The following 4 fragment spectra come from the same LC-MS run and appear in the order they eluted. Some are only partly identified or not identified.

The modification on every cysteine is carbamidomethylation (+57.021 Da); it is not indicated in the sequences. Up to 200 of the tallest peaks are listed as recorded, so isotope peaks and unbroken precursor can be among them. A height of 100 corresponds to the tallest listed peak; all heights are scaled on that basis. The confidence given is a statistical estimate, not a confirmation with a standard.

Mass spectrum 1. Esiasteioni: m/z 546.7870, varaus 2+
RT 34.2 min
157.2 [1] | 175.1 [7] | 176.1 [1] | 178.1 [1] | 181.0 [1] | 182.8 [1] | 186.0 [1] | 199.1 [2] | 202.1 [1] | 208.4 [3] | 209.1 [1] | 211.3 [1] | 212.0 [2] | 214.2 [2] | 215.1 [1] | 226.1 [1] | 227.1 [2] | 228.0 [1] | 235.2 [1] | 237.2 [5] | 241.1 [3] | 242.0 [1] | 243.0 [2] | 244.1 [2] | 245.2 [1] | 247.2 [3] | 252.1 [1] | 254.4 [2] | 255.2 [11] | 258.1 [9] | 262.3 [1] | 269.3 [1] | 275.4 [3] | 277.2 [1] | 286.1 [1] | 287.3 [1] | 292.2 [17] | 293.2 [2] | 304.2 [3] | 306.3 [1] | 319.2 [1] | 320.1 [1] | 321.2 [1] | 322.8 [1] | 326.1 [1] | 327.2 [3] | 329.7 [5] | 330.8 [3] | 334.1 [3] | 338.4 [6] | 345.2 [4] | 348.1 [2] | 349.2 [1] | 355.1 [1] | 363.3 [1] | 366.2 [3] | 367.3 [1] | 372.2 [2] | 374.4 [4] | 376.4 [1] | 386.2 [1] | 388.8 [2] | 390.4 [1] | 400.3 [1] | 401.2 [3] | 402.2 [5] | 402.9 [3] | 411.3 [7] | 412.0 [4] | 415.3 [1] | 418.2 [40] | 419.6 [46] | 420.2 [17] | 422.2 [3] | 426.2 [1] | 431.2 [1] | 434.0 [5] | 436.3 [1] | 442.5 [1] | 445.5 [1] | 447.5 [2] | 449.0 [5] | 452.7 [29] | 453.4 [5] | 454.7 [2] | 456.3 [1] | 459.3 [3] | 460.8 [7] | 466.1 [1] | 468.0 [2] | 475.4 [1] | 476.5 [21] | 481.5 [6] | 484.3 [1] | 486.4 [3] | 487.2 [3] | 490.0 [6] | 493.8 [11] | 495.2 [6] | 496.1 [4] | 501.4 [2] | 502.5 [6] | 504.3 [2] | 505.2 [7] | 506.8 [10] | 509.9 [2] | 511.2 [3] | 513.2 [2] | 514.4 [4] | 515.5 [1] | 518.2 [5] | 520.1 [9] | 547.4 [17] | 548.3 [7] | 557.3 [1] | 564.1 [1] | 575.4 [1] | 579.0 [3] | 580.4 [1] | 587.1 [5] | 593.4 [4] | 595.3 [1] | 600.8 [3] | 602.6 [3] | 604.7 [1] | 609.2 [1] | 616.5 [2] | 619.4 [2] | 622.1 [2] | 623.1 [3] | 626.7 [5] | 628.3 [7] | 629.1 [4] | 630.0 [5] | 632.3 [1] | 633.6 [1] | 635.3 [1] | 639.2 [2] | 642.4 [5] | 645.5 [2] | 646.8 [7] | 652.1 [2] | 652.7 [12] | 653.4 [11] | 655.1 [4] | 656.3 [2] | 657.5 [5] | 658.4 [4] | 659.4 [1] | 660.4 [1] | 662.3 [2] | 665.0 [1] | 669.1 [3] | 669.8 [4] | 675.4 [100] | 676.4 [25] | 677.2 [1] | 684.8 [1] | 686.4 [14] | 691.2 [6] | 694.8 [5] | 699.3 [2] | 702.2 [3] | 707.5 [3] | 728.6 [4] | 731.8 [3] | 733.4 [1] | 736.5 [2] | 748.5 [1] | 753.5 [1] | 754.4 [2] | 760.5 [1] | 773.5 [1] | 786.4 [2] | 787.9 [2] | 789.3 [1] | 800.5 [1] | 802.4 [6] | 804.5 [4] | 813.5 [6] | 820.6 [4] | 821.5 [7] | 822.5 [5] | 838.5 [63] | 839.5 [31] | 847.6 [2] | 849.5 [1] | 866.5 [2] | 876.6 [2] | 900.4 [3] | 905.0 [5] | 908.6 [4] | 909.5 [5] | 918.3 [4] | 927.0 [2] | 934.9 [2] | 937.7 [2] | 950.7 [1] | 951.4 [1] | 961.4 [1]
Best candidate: [+27.9949]-IIYKENER, 0.80 / none of these, 0.20
Peak assignments:
175.1: y1
237.2: b2-H2O
255.2: b2
304.2: y2
418.2: y3 or b3
419.6: y6++
476.5: y7++
675.4: y5
676.4: y5 13C
838.5: y6
839.5: y6 13C

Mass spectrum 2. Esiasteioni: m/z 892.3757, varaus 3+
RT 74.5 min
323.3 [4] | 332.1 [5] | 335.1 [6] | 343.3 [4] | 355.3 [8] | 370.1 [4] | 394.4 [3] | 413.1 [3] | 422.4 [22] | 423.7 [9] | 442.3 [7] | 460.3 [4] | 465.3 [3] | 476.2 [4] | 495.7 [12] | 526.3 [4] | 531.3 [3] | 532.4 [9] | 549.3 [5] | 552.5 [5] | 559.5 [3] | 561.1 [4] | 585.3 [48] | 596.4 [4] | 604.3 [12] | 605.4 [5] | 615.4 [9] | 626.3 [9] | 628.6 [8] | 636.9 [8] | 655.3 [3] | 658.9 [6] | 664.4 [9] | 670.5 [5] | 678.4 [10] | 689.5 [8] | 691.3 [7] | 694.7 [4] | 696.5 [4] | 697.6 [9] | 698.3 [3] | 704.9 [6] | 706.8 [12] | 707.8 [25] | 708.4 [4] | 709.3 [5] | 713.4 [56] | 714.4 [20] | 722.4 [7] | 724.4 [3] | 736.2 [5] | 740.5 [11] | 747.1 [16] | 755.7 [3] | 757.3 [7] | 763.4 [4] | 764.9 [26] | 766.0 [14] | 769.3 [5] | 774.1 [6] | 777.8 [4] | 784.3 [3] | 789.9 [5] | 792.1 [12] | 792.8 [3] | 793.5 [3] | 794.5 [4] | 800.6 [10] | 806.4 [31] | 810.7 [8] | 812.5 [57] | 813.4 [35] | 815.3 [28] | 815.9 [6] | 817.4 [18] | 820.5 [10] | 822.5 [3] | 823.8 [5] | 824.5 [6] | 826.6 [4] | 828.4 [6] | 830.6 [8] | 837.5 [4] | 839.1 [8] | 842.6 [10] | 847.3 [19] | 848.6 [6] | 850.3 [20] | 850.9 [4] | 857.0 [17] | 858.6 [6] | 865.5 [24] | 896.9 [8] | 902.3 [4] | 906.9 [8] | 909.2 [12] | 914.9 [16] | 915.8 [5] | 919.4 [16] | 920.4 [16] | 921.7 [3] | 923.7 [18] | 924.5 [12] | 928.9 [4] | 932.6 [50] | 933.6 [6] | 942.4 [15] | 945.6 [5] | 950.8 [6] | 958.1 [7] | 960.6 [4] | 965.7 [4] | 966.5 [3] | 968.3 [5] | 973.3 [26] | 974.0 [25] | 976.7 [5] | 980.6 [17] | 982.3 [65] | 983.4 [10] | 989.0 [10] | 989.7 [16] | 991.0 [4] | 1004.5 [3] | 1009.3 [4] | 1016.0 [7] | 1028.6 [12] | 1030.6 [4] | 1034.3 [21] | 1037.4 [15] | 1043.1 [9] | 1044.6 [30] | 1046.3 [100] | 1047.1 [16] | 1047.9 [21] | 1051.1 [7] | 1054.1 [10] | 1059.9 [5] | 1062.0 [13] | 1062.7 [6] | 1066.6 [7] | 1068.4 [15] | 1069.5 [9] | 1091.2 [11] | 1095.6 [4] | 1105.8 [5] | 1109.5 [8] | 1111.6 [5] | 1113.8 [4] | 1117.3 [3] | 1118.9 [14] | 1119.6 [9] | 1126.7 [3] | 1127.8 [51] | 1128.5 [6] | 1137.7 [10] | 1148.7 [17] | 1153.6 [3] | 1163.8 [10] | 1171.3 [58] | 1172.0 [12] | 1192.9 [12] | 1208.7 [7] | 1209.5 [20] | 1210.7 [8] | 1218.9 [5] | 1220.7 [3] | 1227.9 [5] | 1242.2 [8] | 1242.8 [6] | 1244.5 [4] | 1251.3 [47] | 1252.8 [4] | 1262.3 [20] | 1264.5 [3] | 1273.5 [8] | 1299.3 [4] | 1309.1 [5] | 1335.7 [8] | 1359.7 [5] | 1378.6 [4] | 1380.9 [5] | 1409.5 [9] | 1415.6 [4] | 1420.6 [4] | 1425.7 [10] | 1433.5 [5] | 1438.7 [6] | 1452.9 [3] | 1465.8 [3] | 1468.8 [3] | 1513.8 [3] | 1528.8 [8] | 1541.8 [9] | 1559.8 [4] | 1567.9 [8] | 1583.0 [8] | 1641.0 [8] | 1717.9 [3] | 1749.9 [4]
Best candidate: GND[-18.0106]DHWIVDTDYDTYAVQYSCR, 0.35 / GNDD[-18.0106]HWIVDTDYDTYAVQYSCR, 0.35 / GNDDHWIVD[-18.0106]TDYDTYAVQYSCR, 0.15 / none of these, 0.15
These differ only in where the modification sits.
Peak assignments (top candidate):
335.1: y2
422.4: y3
585.3: y4
707.8: b12++
713.4: y5
714.4: y5 13C
764.9: b13++ or y18+++
806.4: b14-H2O++
812.5: y6
813.4: y6 13C
815.3: b14++
820.5: b7
865.5: y7-H2O
896.9: b15++
919.4: b8
932.6: b16++
982.3: b17++
1034.3: b9
1046.3: y8 or b18++
1127.8: b19++
1171.3: b20++
1251.3: b21++
1425.7: y11

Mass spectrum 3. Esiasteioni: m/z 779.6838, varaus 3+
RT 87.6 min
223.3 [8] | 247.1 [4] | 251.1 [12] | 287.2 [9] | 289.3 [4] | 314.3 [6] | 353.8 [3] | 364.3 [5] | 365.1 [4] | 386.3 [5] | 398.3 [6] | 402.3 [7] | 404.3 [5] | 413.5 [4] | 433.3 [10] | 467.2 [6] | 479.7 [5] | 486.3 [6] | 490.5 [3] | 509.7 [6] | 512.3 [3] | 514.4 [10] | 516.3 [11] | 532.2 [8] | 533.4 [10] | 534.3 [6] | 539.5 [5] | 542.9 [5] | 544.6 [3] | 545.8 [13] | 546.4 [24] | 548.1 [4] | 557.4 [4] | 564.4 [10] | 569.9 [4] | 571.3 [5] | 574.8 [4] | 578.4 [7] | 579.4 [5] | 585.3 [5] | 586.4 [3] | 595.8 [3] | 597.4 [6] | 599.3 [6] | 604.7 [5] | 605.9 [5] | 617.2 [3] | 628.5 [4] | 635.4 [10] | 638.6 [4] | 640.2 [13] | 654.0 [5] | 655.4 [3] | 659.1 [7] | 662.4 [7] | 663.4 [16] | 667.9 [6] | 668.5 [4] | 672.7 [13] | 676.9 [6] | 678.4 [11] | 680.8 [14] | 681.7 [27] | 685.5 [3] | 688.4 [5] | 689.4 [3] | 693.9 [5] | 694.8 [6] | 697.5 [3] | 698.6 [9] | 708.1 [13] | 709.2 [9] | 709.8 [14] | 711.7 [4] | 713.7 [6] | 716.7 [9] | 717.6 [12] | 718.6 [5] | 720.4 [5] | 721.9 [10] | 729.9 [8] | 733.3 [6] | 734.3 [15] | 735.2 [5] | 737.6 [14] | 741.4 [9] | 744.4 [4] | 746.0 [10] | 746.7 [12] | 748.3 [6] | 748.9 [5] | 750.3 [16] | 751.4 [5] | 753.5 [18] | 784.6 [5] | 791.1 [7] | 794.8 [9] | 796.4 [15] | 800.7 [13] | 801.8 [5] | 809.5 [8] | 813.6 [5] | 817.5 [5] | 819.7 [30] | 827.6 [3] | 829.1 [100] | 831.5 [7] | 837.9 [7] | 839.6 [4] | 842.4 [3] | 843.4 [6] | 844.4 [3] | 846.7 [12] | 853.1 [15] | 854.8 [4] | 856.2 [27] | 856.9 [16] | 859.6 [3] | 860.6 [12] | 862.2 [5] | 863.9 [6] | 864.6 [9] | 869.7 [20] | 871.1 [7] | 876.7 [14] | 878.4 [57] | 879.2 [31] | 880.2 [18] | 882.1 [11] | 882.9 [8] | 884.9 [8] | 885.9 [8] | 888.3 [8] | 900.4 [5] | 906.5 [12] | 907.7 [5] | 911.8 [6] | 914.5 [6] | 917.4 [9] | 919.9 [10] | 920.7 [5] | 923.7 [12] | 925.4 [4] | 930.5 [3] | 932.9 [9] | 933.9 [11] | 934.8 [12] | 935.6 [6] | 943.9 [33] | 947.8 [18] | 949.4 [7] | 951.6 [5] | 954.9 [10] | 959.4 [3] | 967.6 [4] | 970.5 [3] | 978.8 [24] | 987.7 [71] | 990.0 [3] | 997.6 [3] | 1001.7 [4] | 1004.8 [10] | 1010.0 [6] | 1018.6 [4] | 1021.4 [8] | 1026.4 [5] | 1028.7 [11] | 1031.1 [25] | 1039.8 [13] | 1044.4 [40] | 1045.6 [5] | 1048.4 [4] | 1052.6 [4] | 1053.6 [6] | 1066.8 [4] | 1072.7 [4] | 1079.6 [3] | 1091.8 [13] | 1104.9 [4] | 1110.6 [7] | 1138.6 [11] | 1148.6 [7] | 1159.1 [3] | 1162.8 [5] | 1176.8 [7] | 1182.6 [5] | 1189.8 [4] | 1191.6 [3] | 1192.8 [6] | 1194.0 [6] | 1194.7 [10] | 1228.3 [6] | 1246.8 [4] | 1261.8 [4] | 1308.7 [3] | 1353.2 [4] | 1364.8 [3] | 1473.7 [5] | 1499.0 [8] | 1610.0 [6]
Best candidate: SYLSMVGSCCTSAS[-18.0106]PTVCFLK, 0.60 / SYLSMVGSCCTSASPT[-18.0106]VCFLK, 0.20 / SYLSMVGSCCTS[-18.0106]ASPTVCFLK, 0.05 / none of these, 0.15
These differ only in where the modification sits.
Protein match: Vitamin D-binding protein (GC, P02774)
Residues: 181-201
Species: Homo sapiens
Peak assignments (top candidate):
251.1: b2
364.3: b3
546.4: y10++
564.4: b10-H2O++ or b5-H2O
663.4: b6-H2O
737.6: b14++
750.3: y6-NH3
751.4: y6-NH3 13C
800.7: y14++
829.1: y15++
864.6: y7
878.4: y16++
943.9: y17++
987.7: y18++
1039.8: b19++
1044.4: y19++
1473.7: b14

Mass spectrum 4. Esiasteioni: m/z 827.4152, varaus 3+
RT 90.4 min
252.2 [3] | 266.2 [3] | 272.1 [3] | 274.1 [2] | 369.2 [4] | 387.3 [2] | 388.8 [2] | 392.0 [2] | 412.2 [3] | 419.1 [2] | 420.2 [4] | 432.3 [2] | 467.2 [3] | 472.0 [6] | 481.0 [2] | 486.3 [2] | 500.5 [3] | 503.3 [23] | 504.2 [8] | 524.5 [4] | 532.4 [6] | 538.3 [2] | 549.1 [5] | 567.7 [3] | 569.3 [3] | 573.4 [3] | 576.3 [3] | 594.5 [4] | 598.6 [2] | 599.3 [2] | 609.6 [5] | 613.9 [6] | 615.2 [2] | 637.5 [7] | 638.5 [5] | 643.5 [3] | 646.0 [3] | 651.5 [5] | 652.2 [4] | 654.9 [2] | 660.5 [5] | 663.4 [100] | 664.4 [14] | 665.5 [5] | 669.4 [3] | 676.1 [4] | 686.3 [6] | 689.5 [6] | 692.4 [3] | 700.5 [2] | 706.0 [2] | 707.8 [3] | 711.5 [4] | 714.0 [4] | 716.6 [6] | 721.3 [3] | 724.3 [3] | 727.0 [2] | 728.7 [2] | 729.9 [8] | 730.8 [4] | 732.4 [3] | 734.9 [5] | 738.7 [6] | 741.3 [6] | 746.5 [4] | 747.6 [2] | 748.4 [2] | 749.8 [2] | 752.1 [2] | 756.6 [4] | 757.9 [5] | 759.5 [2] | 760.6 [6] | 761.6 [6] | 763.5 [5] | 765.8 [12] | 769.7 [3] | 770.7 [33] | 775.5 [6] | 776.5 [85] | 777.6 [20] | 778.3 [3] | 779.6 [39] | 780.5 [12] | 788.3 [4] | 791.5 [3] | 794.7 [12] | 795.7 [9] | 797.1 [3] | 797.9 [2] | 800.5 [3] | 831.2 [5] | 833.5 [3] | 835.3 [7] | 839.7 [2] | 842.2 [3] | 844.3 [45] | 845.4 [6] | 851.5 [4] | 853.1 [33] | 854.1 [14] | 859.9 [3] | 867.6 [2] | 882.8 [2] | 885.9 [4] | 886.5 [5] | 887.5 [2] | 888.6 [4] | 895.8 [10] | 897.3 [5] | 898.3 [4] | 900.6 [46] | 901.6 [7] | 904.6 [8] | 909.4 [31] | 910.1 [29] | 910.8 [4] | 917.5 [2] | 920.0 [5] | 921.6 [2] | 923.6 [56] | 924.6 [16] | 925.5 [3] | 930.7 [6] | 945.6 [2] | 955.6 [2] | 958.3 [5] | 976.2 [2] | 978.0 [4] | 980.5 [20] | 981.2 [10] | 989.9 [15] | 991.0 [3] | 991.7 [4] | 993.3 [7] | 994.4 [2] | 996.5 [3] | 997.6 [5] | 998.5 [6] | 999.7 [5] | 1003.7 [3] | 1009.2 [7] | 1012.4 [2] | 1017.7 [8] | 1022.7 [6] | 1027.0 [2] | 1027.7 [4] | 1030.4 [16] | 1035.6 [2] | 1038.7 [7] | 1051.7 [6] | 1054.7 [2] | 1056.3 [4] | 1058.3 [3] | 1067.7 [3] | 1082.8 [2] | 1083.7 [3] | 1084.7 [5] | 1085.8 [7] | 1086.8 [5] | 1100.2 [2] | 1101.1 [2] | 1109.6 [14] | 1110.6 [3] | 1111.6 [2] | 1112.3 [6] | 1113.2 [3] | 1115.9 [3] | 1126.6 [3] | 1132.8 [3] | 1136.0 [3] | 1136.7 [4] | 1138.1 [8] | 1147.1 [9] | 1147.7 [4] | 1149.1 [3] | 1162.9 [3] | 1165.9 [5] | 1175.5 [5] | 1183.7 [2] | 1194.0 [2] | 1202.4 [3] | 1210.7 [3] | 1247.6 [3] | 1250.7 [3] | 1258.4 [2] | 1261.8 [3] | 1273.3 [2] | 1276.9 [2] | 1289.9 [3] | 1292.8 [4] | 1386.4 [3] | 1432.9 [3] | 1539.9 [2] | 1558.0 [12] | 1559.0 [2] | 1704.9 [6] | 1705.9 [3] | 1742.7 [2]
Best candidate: no peptide assigned

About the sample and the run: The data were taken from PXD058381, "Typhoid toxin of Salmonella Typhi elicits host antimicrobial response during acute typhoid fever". Derived from Homo sapiens. Plasma immunodepleted of 14 abundant proteins (MARS-14), acetone precipitated, S-Trap trypsin digestion; nanoLC (125 min gradient, C18) on Orbitrap Elite, label-free quantification with MaxQuant. Recorded for this sample: material: blood plasma, immunodepleted of 14 abundant proteins. The digestion used trypsin. For these measurements the instrument was LTQ Orbitrap Elite and fragmentation was done by CID. Fragment m/z values are accurate only to about 0.5.